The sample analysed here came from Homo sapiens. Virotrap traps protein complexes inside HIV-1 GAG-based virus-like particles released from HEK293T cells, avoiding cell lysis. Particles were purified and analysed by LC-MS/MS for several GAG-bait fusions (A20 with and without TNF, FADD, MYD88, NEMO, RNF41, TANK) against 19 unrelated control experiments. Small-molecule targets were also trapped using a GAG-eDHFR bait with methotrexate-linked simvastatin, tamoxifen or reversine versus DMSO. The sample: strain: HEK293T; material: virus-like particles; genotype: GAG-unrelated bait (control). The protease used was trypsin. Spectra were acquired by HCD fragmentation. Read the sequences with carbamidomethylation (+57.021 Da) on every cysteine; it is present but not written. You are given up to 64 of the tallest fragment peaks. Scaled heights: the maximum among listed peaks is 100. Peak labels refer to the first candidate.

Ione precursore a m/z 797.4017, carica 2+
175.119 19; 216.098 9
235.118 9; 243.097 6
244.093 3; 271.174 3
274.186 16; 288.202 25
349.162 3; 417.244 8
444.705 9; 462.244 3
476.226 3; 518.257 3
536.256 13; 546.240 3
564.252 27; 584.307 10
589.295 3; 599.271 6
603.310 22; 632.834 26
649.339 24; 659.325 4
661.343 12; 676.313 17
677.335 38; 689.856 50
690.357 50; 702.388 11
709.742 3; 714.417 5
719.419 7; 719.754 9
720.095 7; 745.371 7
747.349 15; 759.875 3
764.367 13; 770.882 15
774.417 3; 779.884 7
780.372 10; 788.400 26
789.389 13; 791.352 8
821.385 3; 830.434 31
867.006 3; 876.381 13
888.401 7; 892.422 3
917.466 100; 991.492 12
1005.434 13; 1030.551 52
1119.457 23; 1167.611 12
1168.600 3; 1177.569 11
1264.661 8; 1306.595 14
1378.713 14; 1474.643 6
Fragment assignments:
175.119	y1
288.202	y2
417.244	y3
603.310	y5
830.434	y8
917.466	y9
1030.551	y10
1167.611	y11
584.307	y11 2+
1264.661	y12
632.834	y12 2+
661.343	y13 2+
1378.713	y14
689.856	y14 2+
216.098	b2
564.252	b6
677.335	b7
764.367	b8
821.385	b9
892.422	b10
991.492	b11
1177.569	b13
1306.595	b14
271.174	y2-NH3
745.371	y15-NH3 2+
546.240	b6-H2O
659.325	b7-H2O
747.349	b8-NH3
536.256	a6
649.339	a7
788.400	parent-H2O 2+
235.118	internal PH
349.162	internal GGPH
690.357	y14 2+ M+1
First choice: SQGGPHLSGAVGEEIR - 0.99
Modifications: none
Formula: C66H108N22O24
Precursor error: -1.2 ppm
Matched intensity: 74%
Backbone bonds with an ion: 13 of 15
Source protein: GRB2-related adapter protein 2 (GRAP2, O75791)
Protein's organism: Homo sapiens
Residues whose order the peaks leave open: S1-Q2, G12-E13